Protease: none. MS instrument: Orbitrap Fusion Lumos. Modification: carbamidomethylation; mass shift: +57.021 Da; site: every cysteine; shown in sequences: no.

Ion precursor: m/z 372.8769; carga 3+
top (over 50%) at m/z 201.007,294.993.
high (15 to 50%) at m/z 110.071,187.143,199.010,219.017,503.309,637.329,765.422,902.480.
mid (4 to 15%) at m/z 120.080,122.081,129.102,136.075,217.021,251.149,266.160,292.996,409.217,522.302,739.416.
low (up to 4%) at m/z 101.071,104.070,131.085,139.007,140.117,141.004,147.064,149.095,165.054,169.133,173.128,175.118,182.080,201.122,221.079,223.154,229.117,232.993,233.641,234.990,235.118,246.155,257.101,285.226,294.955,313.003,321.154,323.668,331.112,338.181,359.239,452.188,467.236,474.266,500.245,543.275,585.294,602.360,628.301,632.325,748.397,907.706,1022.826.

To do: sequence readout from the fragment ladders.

Neutral precursor mass: 1115.609 Da, from m/z 372.8769 at charge 3+.

y ions read from the C-terminal end; the starting point is water plus a proton (19.018):
y1 182.080: +163.062 = Y
y2 338.181: +156.101 = R
y3 409.217: +71.036 = A
y4 522.302: +113.085 = L/I
y5 637.329: +115.027 = D
y6 765.422: +128.093 = K
y7 902.480: +137.058 = H
From the final y ion to the whole peptide (MH+): 214.14 = a gap (could be L/I + T, in either order)

What the steps support is [214.14]HKDLARY; they leave the rest open. Leu and Ile weigh the same, so both are written L.

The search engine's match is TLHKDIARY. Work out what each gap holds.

214.14 = TL (calculated 214.132)
The peptide's calculated mass is 1115.609 Da.

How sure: 0.99
Assignments: 110.071 immonium H, 136.075 immonium Y, 182.080 y1, 187.143 a2, 321.154 y2-NH3, 338.181 y2, 409.217 y3, 522.302 y4, 637.329 y5, 748.397 y6-NH3, 765.422 y6, 902.480 y7